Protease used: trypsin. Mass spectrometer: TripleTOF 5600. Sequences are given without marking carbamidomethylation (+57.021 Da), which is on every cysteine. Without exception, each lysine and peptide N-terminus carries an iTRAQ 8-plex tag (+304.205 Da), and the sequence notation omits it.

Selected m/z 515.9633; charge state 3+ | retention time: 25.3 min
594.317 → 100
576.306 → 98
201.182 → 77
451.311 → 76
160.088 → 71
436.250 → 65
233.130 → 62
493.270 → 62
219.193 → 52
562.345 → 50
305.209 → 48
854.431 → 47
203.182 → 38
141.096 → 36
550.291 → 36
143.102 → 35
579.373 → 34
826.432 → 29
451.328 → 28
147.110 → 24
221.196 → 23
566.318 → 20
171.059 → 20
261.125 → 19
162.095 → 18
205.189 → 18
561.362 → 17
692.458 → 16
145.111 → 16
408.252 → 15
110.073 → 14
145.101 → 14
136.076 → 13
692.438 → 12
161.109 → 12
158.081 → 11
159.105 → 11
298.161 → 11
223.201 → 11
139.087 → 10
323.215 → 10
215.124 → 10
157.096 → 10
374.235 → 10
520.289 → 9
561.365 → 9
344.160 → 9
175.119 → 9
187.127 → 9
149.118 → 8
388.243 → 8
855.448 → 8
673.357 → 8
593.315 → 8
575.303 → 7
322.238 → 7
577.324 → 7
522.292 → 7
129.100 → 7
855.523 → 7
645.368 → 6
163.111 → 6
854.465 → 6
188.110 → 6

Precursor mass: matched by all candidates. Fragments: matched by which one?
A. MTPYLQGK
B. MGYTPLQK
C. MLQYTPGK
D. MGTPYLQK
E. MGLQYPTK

Option D. Matched b and y ions stand at 2 for A, 6 for B, 2 for C, 8 for D and 3 for E.

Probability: 0.99
Fragment ions: 594.317 b3, 576.306 b3-H2O, 451.311 y1, 436.250 b1, 493.270 b2, 562.345 y2-NH3, 305.209 cleaved tag, 854.431 b5, 579.373 y2, 826.432 a5, 566.318 a3, 561.362 y2-H2O, 692.458 y3, 408.252 a1, 136.076 Y immonium, 673.357 b4-H2O, 855.523 y4